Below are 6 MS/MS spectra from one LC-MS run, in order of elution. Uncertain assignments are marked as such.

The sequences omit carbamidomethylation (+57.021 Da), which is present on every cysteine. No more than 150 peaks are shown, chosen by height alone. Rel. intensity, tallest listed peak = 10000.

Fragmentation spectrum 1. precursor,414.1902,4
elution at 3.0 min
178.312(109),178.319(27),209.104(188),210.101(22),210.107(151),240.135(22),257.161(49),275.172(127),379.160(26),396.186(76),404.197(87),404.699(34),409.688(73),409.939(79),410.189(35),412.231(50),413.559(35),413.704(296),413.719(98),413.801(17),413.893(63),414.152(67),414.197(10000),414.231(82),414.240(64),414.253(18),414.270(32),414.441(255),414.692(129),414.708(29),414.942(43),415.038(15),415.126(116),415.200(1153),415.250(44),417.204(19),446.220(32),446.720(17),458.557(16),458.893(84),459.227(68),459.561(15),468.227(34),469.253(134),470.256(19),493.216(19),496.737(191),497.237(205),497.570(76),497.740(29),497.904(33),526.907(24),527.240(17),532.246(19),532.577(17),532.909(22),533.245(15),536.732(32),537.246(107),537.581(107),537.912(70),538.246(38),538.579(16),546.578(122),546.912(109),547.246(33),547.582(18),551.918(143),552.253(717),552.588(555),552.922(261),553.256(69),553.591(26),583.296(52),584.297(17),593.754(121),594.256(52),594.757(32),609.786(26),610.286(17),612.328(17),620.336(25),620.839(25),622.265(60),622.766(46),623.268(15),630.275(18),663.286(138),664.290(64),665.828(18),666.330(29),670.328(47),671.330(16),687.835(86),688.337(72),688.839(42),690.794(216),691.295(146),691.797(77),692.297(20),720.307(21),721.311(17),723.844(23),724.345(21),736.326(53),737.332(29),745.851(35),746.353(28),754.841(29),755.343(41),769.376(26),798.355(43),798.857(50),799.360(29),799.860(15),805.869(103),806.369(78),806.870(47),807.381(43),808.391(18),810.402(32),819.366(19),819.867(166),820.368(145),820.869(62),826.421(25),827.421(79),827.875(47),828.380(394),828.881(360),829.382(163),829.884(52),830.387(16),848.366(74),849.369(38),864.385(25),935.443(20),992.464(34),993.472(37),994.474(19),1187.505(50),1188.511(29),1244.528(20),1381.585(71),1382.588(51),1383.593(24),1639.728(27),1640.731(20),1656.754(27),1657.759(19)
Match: EKHGNSHQGEPRDY (high)
Peak labels:
b2-H2O 240.14
c2 275.17
c7²⁺ 404.20
c7²⁺ iso1 404.70
p-H2O⁴⁺ 409.69
p-H2O⁴⁺ iso1 409.94
p-H2O⁴⁺ iso2 410.19
c3 412.23
c12³⁺ 458.89
c12³⁺ iso1 459.23
c12³⁺ iso2 459.56
c8²⁺ 468.23
c4 469.25
c4 iso1 470.26
z8²⁺ 493.22
c9²⁺ 496.74
c13³⁺ 497.24
c13³⁺ iso1 497.57
c13³⁺ iso2 497.90
y4-H2O 532.25
p³⁺ 551.92
c5 583.30
c5 iso1 584.30
z10²⁺ 593.75
z10²⁺ iso1 594.26
z10²⁺ iso2 594.76
c11²⁺ 609.79
c11²⁺ iso1 610.29
z11²⁺ 622.27
z11²⁺ iso1 622.77
z11²⁺ iso2 623.27
y11²⁺ 630.28
z5 663.29
z5+H 664.29
c6 670.33
c6 iso1 671.33
c12²⁺ 687.84
c12²⁺ iso1 688.34
c12²⁺ iso2 688.84
z12²⁺ 690.79
z12²⁺ iso1 691.30
z12²⁺ iso2 691.80
z12²⁺ iso3 692.30
z6 720.31
z6+H 721.31
y6 736.33
y6 iso1 737.33
z13²⁺ 754.84
z13²⁺ iso1 755.34
z7 848.37
z7+H 849.37
y7 864.39
c8 935.44
c9 992.46
c9 iso1 993.47
c9 iso2 994.47
z10+H 1187.51
z10+H iso1 1188.51
z11+H 1244.53
z12+H 1381.59
z12+H iso1 1382.59
z12+H iso2 1383.59

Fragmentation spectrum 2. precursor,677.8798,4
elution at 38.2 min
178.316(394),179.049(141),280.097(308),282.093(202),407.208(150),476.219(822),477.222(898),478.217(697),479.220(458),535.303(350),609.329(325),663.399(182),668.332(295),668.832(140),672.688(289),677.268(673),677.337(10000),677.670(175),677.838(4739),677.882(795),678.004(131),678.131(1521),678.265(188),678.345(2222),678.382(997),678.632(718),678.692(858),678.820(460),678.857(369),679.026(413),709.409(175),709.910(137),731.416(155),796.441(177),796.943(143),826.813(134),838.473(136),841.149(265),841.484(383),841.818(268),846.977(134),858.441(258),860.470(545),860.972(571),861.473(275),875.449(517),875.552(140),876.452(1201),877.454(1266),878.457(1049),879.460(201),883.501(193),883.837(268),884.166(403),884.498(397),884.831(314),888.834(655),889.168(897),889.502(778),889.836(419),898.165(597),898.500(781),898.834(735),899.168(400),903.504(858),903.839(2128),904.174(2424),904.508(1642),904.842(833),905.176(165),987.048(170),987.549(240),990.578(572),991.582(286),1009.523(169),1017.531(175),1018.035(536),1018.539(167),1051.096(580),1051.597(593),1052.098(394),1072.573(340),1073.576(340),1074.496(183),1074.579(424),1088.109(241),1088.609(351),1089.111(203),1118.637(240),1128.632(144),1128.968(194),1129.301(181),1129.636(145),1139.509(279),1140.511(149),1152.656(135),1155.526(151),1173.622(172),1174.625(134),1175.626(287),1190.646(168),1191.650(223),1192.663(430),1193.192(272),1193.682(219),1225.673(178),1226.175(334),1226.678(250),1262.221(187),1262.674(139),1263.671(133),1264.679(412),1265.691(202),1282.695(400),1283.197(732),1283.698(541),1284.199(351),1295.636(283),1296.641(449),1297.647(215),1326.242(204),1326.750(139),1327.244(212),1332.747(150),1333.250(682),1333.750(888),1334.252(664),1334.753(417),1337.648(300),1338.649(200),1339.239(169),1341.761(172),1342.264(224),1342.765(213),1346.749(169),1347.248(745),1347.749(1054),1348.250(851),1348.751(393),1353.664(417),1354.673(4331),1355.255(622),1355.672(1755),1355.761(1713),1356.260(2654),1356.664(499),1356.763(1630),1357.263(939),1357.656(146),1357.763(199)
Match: KNM(+15.99)KKIVDQNTKLAPETKAVIHW (high)
Peak labels:
c3 407.21
c4 535.30
z5 609.33
c5 663.40
p⁴⁺ 677.88
p⁴⁺ iso1 678.13
p⁴⁺ iso2 678.38
p⁴⁺ iso3 678.63
c12²⁺ 731.42
z14²⁺ 796.44
z14²⁺ iso1 796.94
z7 838.47
c22³⁺ 841.15
c22³⁺ iso1 841.48
c22³⁺ iso2 841.82
z15²⁺ 860.47
z15²⁺ iso1 860.97
z15²⁺ iso2 861.47
c7 875.55
p³⁺ 903.50
p³⁺ iso1 903.84
p³⁺ iso2 904.17
p³⁺ iso3 904.51
c17²⁺ 987.05
c17²⁺ iso1 987.55
c8 990.58
c8 iso1 991.58
c18²⁺ 1051.10
c18²⁺ iso1 1051.60
c18²⁺ iso2 1052.10
z19²⁺ 1088.11
z19²⁺ iso1 1088.61
z19²⁺ iso2 1089.11
c9 1118.64
z21²⁺ 1225.67
z21²⁺ iso1 1226.18
z21²⁺ iso2 1226.68
z22²⁺ 1282.70
z22²⁺ iso1 1283.20
z22²⁺ iso2 1283.70
z22²⁺ iso3 1284.20

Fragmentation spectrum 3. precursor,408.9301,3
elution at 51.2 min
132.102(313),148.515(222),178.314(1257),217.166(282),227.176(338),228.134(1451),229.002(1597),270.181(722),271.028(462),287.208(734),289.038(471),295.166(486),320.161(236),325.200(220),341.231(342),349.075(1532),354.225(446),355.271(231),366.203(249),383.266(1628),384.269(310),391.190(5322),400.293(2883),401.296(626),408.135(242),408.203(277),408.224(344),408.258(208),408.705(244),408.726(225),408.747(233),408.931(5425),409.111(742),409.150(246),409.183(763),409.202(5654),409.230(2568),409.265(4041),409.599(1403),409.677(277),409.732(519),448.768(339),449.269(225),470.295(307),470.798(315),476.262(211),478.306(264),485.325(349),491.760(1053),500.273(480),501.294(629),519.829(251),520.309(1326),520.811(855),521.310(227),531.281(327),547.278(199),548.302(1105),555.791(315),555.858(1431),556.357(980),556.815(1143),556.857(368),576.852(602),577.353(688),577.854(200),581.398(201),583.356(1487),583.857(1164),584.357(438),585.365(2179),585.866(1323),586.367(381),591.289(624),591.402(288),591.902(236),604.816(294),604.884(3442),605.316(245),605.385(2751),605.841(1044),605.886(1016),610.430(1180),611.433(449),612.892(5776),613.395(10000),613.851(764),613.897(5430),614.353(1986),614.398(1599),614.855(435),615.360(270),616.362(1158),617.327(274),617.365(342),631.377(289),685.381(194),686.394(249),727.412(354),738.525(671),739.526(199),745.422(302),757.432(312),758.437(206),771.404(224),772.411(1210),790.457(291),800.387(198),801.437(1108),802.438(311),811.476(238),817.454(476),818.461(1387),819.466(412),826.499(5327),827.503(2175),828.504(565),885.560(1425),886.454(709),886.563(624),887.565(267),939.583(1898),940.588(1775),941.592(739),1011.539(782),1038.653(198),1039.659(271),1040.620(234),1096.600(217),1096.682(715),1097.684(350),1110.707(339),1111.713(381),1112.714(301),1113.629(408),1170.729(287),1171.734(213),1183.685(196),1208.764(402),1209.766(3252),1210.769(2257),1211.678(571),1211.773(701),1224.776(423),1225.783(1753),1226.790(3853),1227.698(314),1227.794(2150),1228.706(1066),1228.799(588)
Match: LGVLLPKM(+15.99)KPL (high)
Peak labels:
y1 132.10
b3 270.18
c3 287.21
z3 341.23
a4 355.27
b4 383.27
b4 iso1 384.27
c4 400.29
c4 iso1 401.30
p³⁺ 408.93
z8²⁺ 470.30
z8²⁺ iso1 470.80
y8²⁺ 478.31
z9²⁺ 519.83
c10²⁺ 555.86
c10²⁺ iso1 556.36
c10²⁺ iso2 556.86
p²⁺ 612.89
z5 616.36
z5 iso1 617.37
c7 738.53
c7 iso1 739.53
z7 826.50
z7+H 827.50
z7+H iso1 828.50
c8 885.56
c8 iso1 886.56
c8 iso2 887.57
z8 939.58
z8+H 940.59
z8+H iso1 941.59
z9 1038.65
z9+H 1039.66
z10+H 1096.68
z10+H iso1 1097.68
c10 1110.71
c10 iso1 1111.71
c10 iso2 1112.71
p 1224.78

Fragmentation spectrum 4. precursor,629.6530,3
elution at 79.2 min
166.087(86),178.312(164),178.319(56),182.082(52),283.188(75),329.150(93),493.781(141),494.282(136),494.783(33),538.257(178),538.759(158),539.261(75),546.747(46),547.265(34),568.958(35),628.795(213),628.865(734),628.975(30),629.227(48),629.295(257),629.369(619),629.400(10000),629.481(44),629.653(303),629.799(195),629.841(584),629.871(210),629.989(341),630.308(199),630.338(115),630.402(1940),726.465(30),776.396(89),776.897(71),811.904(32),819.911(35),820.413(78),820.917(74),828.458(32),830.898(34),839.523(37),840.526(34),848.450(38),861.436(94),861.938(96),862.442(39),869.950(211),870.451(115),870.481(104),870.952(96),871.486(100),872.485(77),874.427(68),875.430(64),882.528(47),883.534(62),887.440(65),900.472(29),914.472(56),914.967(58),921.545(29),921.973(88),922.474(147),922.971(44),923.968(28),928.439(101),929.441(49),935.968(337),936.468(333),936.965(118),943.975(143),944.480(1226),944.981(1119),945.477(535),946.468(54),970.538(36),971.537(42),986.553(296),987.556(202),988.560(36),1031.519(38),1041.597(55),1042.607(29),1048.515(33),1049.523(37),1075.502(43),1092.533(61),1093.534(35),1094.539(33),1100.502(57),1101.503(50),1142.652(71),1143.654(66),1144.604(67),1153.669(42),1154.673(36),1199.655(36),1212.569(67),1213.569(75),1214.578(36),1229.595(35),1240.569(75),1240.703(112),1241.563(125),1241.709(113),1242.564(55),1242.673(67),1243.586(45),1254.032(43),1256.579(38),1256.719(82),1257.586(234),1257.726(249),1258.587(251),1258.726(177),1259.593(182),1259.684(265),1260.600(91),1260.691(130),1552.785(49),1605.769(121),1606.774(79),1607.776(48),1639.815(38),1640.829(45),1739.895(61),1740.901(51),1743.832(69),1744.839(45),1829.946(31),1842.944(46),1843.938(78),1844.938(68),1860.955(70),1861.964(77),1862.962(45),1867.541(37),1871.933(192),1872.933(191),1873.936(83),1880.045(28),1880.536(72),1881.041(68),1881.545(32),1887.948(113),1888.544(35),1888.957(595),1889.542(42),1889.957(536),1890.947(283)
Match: KHRLEDMEQALSPSVF (high)
Peak labels:
y1 166.09
c2 283.19
p³⁺ 629.65
b14²⁺ 811.90
c14²⁺ 820.41
c14²⁺ iso1 820.92
y8 848.45
b15²⁺ 861.44
b15²⁺ iso1 861.94
b15²⁺ iso2 862.44
c15²⁺ 869.95
c15²⁺ iso1 870.45
c15²⁺ iso2 870.95
p²⁺ 943.98
z10 1092.53
z10 iso1 1093.53
z10 iso2 1094.54
c13 1552.79
z14 1605.77
z14+H 1606.77
z14+H iso1 1607.78
c14 1639.82
c14 iso1 1640.83
z15+H 1743.83
z15+H iso1 1744.84

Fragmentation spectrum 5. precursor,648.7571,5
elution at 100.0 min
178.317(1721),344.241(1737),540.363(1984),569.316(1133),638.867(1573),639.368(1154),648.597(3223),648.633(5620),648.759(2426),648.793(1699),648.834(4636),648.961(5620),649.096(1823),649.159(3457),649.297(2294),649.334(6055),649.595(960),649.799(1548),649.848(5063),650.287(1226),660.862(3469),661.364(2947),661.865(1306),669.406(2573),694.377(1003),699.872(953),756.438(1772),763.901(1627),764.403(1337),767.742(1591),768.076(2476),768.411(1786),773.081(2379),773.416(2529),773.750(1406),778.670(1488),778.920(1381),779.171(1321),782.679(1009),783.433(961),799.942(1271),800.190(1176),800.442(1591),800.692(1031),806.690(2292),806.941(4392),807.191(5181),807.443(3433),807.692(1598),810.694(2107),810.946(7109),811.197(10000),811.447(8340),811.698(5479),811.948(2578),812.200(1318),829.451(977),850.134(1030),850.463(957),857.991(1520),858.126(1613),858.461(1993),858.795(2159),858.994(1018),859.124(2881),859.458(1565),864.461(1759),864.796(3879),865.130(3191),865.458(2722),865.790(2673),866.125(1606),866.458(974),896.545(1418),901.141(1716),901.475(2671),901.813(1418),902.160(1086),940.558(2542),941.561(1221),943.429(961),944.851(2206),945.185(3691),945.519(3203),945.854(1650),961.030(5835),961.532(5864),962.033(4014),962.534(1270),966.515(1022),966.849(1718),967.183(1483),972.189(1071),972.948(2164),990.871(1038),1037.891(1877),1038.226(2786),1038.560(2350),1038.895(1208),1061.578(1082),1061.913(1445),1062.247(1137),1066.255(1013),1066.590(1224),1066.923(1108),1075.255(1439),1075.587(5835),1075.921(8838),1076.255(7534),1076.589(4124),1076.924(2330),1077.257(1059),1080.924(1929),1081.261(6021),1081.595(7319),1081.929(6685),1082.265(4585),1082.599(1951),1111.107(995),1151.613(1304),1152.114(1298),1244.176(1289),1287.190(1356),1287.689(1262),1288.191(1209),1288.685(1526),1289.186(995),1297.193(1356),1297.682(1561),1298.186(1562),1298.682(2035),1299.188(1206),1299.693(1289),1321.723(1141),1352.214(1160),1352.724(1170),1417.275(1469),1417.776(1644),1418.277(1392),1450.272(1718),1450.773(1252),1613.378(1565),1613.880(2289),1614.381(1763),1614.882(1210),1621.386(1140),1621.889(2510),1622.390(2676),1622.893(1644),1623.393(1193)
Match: IRGVPESLASGEGAGAGLPALDLAKAQREHGVL (fairly high)
Peak labels:
c3 344.24
c5 540.36
p⁵⁺ 648.76
p⁵⁺ iso1 648.96
p⁵⁺ iso2 649.16
z12²⁺ 660.86
z12²⁺ iso1 661.36
z12²⁺ iso2 661.87
c6 669.41
z6 694.38
c15²⁺ 699.87
c7 756.44
c17²⁺ 763.90
c17²⁺ iso1 764.40
z24³⁺ 767.74
z24³⁺ iso1 768.08
z24³⁺ iso2 768.41
y24³⁺ 773.08
y24³⁺ iso1 773.42
y24³⁺ iso2 773.75
c25³⁺ 783.43
p⁴⁺ 810.69
p⁴⁺ iso1 810.95
p⁴⁺ iso2 811.20
p⁴⁺ iso3 811.45
z16²⁺ 857.99
z27³⁺ 858.13
z27³⁺ iso1 858.46
z27³⁺ iso2 858.80
z27³⁺ iso3 859.12
z28³⁺ 901.14
z28³⁺ iso1 901.48
z28³⁺ iso2 901.81
c9 940.56
c9 iso1 941.56
c29³⁺ 944.85
c29³⁺ iso1 945.19
c29³⁺ iso2 945.52
c29³⁺ iso3 945.85
c21²⁺ 961.03
c21²⁺ iso1 961.53
c21²⁺ iso2 962.03
c21²⁺ iso3 962.53
z30³⁺ 966.52
z30³⁺ iso1 966.85
z30³⁺ iso2 967.18
y31³⁺ 990.87
z12+H 1321.72

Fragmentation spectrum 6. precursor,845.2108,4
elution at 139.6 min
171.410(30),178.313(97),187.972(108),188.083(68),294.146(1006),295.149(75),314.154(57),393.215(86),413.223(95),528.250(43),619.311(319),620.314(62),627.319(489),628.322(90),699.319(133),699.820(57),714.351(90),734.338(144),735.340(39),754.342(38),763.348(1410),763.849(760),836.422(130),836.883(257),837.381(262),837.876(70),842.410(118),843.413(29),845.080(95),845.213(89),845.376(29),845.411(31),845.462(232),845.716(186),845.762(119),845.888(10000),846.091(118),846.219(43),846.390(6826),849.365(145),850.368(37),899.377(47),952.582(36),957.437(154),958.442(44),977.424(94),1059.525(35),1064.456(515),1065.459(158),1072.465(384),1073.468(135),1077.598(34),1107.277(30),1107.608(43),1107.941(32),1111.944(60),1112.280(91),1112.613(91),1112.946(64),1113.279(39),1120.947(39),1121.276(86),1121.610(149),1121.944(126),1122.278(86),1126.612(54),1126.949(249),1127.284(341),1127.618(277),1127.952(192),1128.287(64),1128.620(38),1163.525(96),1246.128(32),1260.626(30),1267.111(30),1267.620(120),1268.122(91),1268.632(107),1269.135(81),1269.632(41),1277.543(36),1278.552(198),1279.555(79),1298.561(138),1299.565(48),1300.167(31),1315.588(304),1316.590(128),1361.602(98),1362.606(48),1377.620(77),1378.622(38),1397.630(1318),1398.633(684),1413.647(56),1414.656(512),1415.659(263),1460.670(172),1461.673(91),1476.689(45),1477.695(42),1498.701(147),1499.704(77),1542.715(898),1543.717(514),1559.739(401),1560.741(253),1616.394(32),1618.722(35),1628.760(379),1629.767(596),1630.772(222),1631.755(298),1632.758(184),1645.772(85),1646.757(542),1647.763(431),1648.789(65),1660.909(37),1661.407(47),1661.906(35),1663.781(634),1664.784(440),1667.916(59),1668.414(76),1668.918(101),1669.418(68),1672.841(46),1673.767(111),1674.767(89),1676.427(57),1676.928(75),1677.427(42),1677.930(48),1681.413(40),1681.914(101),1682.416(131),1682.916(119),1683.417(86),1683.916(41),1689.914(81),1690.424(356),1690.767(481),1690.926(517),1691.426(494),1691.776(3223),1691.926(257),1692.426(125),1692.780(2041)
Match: VIIPELVLPNREVASVRARDDDSGNNGVILF (low)
Peak labels:
p⁴⁺ 845.21
p⁴⁺ iso1 845.46
p⁴⁺ iso2 845.72
z20²⁺ 1059.53
p³⁺ 1126.61
z14 1476.69
z14+H 1477.70

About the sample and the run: Derived from Homo sapiens. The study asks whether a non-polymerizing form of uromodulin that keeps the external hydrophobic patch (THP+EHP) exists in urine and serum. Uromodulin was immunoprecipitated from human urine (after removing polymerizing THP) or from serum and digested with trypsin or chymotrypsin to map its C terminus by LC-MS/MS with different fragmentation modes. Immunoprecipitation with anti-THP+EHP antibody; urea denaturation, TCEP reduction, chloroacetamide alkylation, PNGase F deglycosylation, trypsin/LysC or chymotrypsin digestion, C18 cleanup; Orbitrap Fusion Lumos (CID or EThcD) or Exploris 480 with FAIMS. Experimental condition: method: Orbitrap Fusion Lumos, chymotrypsin digest, EThcD. Protease for the digest: chymotrypsin. Fragmentation type: EThcD.